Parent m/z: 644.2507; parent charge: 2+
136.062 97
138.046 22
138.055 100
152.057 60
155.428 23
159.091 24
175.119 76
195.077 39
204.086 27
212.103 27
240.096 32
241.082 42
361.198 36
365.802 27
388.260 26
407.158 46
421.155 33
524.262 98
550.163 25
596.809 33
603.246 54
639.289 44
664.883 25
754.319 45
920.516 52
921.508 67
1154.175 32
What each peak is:
y1 175.119
y2 361.198
y3 524.262
y4 639.289
y5 754.319
b2-H2O 240.096
b2-NH3 241.082
imm(W) 159.091
Peptide candidates:
- QEEM[Oxidation]DDYWR: confident
Mods: oxidation on M4
Chemical formula: C54H74N14O21S
Calculated mass: 1286.4874 Da
Precursor mass error: -0.4 ppm
Matched intensity: 33%
Bond coverage: 5 of 8
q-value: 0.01
Observed mass: 1286.487 Da
Stretches of unproven order: Q1-M4

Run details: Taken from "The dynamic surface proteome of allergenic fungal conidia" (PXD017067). The sample: strain: CEA10; material: resting conidia. Peptides were generated by digestion with trypsin. MS instrument: Q Exactive.